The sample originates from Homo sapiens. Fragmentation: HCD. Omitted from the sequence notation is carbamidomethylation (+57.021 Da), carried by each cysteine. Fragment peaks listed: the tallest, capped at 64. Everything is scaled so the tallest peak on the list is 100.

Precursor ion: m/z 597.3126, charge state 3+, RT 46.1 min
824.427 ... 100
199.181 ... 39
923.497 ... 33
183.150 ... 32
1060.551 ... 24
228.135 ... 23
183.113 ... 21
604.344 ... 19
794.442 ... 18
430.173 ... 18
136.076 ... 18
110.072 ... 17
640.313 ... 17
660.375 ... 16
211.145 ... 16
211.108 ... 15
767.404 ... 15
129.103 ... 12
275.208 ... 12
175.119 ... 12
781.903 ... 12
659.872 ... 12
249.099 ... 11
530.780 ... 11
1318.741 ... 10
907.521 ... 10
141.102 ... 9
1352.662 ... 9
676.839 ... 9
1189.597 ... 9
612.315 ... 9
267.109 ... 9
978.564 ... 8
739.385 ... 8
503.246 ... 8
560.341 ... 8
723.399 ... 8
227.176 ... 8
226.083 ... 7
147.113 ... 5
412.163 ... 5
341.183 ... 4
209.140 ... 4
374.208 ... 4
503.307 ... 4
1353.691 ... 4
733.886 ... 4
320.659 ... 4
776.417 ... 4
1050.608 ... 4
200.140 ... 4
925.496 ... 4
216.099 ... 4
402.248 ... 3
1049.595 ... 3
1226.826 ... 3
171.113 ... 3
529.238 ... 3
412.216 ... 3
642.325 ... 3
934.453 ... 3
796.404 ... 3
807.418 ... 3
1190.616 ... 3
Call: INPIYEHVGYTTLNR - 99%
PTMs: none; Mass error: +0.0 ppm; Intensity explained: 60%; Bonds covered: 10 of 14
Matched peaks:
y7 824.43
y8 923.50
internal PI-CO 183.15
y9 1060.55
b2 228.14
y5 604.34
internal YEH 430.17
imm. Y 136.08
imm. H 110.07
internal PIYEH 640.31
internal PI 211.15
b2-NH3 211.11
y6 767.40
y1 175.12
y13++ 781.90
internal EH-H2O 249.10
y9++ 530.78
y11 1352.66
y11++ 676.84
y10 1189.60
internal EH 267.11
internal YEH-H2O 412.16
internal PIY 374.21
a2 200.14
y3 402.25
internal YEHV 529.24